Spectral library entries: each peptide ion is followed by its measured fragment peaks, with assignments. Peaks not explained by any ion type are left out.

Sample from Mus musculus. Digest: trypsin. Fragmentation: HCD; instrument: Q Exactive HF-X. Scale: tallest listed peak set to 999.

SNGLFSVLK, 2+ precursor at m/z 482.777
86.097 / 999 = imm(L/I)
72.082 / 871 = imm(V)
129.102 / 753 = y1-H2O
593.366 / 739 = y5
147.112 / 550 = y1
120.081 / 424 = imm(F)
259.103 / 401 = b3
260.196 / 359 = y2
202.082 / 351 = b2
84.081 / 312 = imm(K-NH3)
446.296 / 256 = y4
316.164 / 255 = int FSV-H2O
763.477 / 230 = y7
334.175 / 174 = int FSV
174.088 / 171 = a2
87.056 / 161 = imm(N)
185.055 / 156 = b2-NH3
215.138 / 156 = y4-NH3^2
130.087 / 135 = y1-NH3
Confidence: 99%

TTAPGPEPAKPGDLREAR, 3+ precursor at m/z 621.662
530.618 / 999 = y15^3
795.423 / 851 = y15^2
322.695 / 728 = y5^2
605.339 / 666 = y11^2
746.895 / 475 = y14^2
185.092 / 411 = b2-H2O
256.129 / 260 = b3-H2O
718.385 / 258 = y13^2
554.298 / 241 = y16^3
381.179 / 172 = int PGPE
246.155 / 144 = y2
830.939 / 142 = y16^2
786.910 / 120 = y15-NH3^2
175.120 / 119 = y1
644.381 / 112 = y5
203.102 / 77 = b2
913.487 / 73 = y8
371.201 / 62 = y6-H2O^2
Confidence: 99%